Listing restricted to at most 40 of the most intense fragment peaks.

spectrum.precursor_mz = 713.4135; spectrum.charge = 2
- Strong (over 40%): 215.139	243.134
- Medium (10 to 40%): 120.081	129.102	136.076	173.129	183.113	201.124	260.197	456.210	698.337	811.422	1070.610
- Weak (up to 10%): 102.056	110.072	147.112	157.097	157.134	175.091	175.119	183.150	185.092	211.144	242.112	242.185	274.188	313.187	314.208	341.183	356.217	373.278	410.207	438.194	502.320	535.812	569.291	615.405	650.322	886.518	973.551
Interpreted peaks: no assignments
Top hit: unidentified

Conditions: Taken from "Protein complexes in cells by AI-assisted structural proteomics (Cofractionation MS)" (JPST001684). Sample species: Bacillus subtilis subsp. subtilis str. 168. The digest was prepared with trypsin. Data were collected on Q Exactive.